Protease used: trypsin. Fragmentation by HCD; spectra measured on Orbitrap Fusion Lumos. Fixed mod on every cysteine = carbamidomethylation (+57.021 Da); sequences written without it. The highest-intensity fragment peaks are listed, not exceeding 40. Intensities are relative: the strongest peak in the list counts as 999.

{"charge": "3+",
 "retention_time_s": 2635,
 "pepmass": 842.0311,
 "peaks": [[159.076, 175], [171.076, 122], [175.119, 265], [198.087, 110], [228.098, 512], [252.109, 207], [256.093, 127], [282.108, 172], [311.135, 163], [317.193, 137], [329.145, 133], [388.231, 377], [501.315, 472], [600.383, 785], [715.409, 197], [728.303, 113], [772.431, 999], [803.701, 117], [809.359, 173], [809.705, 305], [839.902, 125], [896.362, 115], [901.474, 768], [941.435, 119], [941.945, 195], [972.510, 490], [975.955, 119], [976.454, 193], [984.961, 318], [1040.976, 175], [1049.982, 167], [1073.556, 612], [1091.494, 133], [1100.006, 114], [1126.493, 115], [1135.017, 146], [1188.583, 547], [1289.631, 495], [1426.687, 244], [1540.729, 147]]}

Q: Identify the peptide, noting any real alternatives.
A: SAS(ph)TESGFHNHTDTAEGDVLAAAR, probability 0.90

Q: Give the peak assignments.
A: 772.431 (y8); 600.383 (y6); 901.474 (y9); 1073.556 (y11); 1188.583 (y12); 228.098 (b3-H3PO4); 1289.631 (y13); 972.510 (y10); 501.315 (y5); 388.231 (y4); 984.961 (y19++); 175.119 (y1); 1426.687 (y14); 252.109 (HN internal); 715.409 (y7); 976.454 (y19-NH3++); 159.076 (b2); 1040.976 (y20-NH3++); 1540.729 (y15); 317.193 (y3); 1091.494 (y21-NH3++); 329.145 (b4-H3PO4); 975.955 (y19-H2O++); 1126.493 (b23-H3PO4++); 1100.006 (y21++)

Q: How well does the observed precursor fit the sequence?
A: The m/z should be 842.0294 in theory, so the error is +2.0 ppm.

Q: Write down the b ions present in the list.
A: b2.

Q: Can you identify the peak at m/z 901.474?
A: m/z 901.474 = y9; the last 9 residues (EGDVLAAAR), charge 1+.